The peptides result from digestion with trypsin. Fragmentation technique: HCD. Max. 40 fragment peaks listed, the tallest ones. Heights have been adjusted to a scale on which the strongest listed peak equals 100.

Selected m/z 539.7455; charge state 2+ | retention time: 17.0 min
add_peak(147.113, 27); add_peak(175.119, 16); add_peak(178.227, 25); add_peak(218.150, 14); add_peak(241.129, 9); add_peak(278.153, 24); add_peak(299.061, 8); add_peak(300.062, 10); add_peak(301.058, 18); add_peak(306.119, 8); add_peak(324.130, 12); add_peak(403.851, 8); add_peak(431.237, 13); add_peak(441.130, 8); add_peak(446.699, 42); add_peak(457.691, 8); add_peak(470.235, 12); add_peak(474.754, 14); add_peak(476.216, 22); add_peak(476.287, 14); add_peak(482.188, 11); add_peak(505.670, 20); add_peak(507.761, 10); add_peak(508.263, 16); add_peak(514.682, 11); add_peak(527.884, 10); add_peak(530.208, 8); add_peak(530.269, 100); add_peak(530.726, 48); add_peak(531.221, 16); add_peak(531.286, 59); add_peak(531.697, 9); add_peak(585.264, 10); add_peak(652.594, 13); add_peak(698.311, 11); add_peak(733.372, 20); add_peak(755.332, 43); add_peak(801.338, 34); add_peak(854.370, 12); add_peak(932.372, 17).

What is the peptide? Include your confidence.
TRPN[Deamidated]DSEMK
ID confidence: 98%

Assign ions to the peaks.
mz,ion
147.113,y1
241.129,b2-NH3
278.153,y2
457.691,b8-H2O 2+
470.235,b4
476.216,y4-H2O
585.264,b5
801.338,b7
932.372,b8